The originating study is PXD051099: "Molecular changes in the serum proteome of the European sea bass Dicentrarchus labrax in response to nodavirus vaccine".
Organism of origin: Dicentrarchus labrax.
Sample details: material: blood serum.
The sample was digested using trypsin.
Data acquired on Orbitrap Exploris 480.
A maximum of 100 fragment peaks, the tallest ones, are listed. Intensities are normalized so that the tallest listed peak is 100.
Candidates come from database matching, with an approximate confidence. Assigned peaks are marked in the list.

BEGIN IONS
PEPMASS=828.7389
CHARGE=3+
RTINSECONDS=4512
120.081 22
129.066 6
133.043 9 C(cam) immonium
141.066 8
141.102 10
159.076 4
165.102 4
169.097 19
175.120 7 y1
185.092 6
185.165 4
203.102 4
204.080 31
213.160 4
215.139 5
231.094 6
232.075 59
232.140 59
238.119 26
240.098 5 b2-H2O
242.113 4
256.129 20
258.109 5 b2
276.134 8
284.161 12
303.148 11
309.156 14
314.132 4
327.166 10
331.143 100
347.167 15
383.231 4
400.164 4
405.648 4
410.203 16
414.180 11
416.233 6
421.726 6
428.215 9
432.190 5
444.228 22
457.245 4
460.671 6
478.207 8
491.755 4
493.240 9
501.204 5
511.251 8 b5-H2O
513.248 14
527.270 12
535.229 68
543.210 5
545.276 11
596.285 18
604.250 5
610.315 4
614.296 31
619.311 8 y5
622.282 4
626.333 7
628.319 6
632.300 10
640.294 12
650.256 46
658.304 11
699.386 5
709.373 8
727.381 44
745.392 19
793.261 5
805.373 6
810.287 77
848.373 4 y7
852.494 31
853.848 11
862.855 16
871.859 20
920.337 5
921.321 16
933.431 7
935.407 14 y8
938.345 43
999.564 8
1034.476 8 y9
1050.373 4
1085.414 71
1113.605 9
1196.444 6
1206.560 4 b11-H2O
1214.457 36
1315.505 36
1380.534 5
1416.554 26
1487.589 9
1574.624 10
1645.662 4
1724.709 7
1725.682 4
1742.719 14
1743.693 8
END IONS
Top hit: EQLASLIHGC[+57.0215]DLLVSNDESEVR
Confidence: 90%
Calculated mass: 2483.1962 Da | Matched intensity: 5% | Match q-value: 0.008 | Protein: Apolipoprotein Ba (apoba, A0A8C4DSJ0) | Residues: 3588-3609 | Observed mass: 2483.195 Da | Order not shown by the fragments: E1-Q2, L3-L13, N16-D17, E18-V21